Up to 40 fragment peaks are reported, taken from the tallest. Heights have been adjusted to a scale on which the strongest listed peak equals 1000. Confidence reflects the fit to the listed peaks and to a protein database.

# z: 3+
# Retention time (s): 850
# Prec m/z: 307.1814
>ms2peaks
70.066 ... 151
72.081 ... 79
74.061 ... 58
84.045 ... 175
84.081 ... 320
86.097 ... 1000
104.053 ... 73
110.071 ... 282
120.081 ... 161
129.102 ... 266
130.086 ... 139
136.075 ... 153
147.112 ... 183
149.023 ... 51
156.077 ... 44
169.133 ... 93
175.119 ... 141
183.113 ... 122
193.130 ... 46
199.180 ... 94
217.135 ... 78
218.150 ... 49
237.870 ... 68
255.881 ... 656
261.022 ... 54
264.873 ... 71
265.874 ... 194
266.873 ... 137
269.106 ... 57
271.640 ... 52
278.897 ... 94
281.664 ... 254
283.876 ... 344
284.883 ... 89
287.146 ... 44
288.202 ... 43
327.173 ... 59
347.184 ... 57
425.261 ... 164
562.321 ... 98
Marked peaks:
86.10 → imm L/I
104.05 → imm M
110.07 → imm H
175.12 → y1+
199.18 → a2+
281.66 → y4++
288.20 → y2+
347.18 → y5++
425.26 → y3+
562.32 → y4+
Peptide call: LLMHHIR (prob. 99%)
Formula: C41H70N14O8S
Calculated monoisotopic mass: 918.5222 Da
Error: +0.2 ppm
Explained intensity: 35%
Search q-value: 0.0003
Protein: Dynamin-1-like protein (DNM1L, O00429)
Location: 292-298

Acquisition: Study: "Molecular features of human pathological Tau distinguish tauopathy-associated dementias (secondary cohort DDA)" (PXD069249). This sample is of Homo sapiens origin. Sample conditions: material: brain tissue, Brodmann area 39; extract: sarkosyl-insoluble fraction; clinical group: progressive supranuclear palsy. Digestion was done with trypsin. Precursors were fragmented using HCD; instrument: Q Exactive HF.